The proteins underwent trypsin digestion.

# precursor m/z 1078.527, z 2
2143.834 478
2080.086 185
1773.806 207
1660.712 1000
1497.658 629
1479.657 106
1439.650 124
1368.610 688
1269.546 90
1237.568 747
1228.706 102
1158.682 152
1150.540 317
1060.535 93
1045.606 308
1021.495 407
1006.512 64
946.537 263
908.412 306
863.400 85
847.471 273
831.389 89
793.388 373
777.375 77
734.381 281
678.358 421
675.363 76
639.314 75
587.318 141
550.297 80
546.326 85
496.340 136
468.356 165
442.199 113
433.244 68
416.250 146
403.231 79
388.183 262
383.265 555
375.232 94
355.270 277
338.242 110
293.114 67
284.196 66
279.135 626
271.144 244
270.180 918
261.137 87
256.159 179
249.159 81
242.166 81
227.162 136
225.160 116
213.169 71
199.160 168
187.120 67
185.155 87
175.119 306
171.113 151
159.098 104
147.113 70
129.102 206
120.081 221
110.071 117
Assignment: LGVLIYEMSELDDQFIDR, 0.90
Mods: none
Chemical formula: C96H150N22O32S
Matched intensity: 54%
Bond coverage: 15 of 17
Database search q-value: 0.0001
Neutral mass: 2155.039 Da
Residues the ladder does not order: L1-G2, I16-D17
Annotation:
  175.119 y1
  403.231 y3
  550.297 y4
  678.358 y5
  793.388 y6
  908.412 y7
  1021.495 y8
  1150.540 y9
  1237.568 y10
  1368.610 y11
  1497.658 y12
  1660.712 y13
  1773.806 y14
  171.113 b2
  270.180 b3
  383.265 b4
  1479.657 y12-H2O
  355.270 a4
  293.114 int YE
  120.081 imm F